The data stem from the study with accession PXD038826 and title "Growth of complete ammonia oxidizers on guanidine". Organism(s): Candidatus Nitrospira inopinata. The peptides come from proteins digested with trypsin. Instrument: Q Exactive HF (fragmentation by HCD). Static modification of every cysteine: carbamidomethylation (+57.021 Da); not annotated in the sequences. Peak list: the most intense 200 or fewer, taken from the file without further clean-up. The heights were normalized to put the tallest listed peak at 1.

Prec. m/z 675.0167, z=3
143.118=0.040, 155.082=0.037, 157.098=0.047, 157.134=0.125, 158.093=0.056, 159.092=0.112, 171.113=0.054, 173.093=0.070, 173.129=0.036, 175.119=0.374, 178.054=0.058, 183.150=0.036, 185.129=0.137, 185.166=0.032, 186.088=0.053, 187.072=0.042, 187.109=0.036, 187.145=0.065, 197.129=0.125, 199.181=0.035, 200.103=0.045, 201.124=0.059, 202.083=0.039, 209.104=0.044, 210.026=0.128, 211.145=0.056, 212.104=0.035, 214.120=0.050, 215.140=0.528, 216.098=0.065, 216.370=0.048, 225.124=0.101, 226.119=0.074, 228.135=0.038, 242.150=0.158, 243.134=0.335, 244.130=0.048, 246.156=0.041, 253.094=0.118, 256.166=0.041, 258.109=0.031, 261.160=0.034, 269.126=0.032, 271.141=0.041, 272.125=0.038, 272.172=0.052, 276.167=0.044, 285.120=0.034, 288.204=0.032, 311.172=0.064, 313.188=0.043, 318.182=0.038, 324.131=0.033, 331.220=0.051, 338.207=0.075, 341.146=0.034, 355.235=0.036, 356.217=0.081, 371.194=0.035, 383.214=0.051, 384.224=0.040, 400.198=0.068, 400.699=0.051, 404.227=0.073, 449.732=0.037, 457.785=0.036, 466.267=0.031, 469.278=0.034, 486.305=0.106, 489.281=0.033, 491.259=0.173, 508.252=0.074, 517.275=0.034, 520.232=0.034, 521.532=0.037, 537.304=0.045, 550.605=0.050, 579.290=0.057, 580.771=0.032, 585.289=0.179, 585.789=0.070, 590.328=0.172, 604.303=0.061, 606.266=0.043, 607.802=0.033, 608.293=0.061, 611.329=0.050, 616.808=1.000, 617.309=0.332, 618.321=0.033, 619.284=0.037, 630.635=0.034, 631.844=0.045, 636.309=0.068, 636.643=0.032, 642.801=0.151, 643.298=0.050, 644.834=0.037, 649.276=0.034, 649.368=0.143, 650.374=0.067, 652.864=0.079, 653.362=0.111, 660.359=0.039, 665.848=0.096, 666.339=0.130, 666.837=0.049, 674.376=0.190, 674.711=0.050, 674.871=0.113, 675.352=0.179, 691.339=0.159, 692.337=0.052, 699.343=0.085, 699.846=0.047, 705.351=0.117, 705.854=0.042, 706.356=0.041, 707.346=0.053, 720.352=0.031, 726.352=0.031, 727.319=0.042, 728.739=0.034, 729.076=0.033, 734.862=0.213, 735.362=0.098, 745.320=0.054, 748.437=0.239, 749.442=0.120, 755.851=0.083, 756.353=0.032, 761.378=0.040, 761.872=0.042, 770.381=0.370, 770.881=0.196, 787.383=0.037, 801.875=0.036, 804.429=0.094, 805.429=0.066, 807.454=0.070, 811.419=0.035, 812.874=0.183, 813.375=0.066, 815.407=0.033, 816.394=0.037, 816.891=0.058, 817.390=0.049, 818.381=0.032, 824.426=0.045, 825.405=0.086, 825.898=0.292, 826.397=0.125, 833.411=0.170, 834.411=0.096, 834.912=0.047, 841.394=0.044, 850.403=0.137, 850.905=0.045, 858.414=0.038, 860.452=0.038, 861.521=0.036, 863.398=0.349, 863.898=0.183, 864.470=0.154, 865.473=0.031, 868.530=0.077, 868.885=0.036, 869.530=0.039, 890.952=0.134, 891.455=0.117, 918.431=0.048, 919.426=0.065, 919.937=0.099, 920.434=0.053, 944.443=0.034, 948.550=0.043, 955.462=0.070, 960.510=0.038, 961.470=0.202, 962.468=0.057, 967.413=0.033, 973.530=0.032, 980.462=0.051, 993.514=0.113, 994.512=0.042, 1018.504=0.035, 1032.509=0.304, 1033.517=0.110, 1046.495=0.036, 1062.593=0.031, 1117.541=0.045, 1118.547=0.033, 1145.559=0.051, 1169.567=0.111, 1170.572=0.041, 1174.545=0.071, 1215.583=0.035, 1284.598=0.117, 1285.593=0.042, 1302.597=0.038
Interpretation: ELLQAAIDHAQQDVSGTAR
Confidence: near certain, 99%
Mods: none; Share of listed intensity explained: 42%; Bonds covered: 16 of 18; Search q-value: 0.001; Source protein: Argininosuccinate synthase (argG, A0A0S4KP38); Protein's organism: Candidatus Nitrospira
Identified fragments: 155.082 -> internal-TA-H2O | 157.134 -> internal-AI-CO | 158.093 -> y1-NH3 | 173.093 -> internal-TA | 175.119 -> y1 | 185.129 -> internal-AI | 187.109 -> internal-VS | 200.103 -> internal-QA | 209.104 -> internal-HA | 215.140 -> a2 | 225.124 -> b2-H2O | 226.119 -> internal-VSG-H2O | 242.150 -> internal-LQ | 243.134 -> b2 | 244.130 -> internal-VSG | 246.156 -> y2 | 253.094 -> internal-DH | 256.166 -> internal-AAI | 271.141 -> internal-QAA | 313.188 -> internal-LQA | 324.131 -> internal-DHA | 338.207 -> b3-H2O | 355.235 -> internal-LLQ | 356.217 -> b3 | 371.194 -> internal-AAID | 384.224 -> internal-LQAA | 404.227 -> y4 | 466.267 -> b4-H2O | 491.259 -> y5 | 537.304 -> b5-H2O | 585.289 -> y11(2+) | 585.789 -> y11(2+) M+1 | 590.328 -> y6 | 642.801 -> y12(2+) | 643.298 -> y12(2+) M+1 | 699.343 -> y13(2+) | 699.846 -> y13(2+) M+1 | 705.351 -> y7 | 706.356 -> y7 M+1 | 726.352 -> y14-NH3(2+) | 734.862 -> y14(2+) | 735.362 -> y14(2+) M+1 | 761.378 -> y15-H2O(2+) | 761.872 -> y15-NH3(2+) | 770.381 -> y15(2+) | 770.881 -> y15(2+) M+1 | 815.407 -> y8-H2O | 816.394 -> y8-NH3 | 825.405 -> y16-H2O(2+) | 825.898 -> y16-NH3(2+) | 826.397 -> y16-NH3(2+) M+1 | 833.411 -> y8 | 834.411 -> y8 M+1 | 890.952 -> y17(2+) | 891.455 -> y17(2+) M+1 | 944.443 -> y9-NH3 | 961.470 -> y9 | 962.468 -> y9 M+1 | 1032.509 -> y10 | 1033.517 -> y10 M+1 | 1169.567 -> y11 | 1170.572 -> y11 M+1 | 1284.598 -> y12 | 1285.593 -> y12 M+1